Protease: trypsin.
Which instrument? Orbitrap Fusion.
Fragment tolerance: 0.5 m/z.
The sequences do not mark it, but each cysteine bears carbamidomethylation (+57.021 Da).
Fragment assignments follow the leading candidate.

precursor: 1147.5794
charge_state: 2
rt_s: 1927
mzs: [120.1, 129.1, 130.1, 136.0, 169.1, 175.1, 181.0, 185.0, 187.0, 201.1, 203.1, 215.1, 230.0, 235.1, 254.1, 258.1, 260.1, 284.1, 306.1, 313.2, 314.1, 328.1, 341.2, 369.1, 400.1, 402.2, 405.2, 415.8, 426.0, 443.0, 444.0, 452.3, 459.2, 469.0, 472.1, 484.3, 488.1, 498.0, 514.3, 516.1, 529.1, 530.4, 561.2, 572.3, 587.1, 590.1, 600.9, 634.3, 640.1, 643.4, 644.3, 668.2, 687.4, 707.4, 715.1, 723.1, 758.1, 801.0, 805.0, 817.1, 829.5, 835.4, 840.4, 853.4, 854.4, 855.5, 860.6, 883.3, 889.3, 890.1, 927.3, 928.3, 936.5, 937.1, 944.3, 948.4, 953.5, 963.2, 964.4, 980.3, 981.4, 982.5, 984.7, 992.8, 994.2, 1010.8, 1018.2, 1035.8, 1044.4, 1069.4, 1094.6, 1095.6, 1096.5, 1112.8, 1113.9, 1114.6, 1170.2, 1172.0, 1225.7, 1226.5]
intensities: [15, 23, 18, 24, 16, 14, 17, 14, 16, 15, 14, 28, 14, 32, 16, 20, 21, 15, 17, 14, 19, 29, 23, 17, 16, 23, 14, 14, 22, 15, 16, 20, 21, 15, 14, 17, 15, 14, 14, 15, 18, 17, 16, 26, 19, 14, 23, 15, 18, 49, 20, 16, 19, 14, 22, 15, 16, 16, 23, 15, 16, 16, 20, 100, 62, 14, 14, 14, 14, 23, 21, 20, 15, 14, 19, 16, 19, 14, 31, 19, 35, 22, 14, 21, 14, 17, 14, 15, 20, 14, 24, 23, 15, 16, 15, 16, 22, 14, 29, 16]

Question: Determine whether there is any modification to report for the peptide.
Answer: No modifications to list.

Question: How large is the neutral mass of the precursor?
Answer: 2293.144 Da, calculated as (m/z − 1.00728) × 2.

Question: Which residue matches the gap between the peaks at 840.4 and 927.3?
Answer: The gap comes to 86.9. The residue that fits is serine (S), residue mass 87.0.

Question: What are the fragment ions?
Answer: 129.1 is y1-H2O, 136.0 is Y immonium, 235.1 is b2, 260.1 is y2, 306.1 is b3, 313.2 is y3-H2O, 314.1 is y3-NH3, 402.2 is y4, 530.4 is y5, 643.4 is y6, 644.3 is y6 isotope, 840.4 is b8, 853.4 is y8, 854.4 is y8 isotope, 927.3 is b9, 964.4 is y9-NH3, 980.3 is b10-H2O, 981.4 is y9, 982.5 is y9 isotope, 1069.4 is b11, 1094.6 is y10, 1225.7 is y11, 1226.5 is y11 isotope

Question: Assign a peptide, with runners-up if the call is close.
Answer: AYAEGCTSSAAMLQPILQAAIK (secure, 99%)

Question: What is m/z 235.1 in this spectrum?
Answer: m/z 235.1 is labelled b2, which refers to the first 2 residues (AY), charge 1+.

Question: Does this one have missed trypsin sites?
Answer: Count: 0.

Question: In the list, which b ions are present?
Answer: b2, b3, b8, b9 and b11.

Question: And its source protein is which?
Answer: Activator protein 4 (crp, Q9V406, Drosophila melanogaster), residues 395 to 416.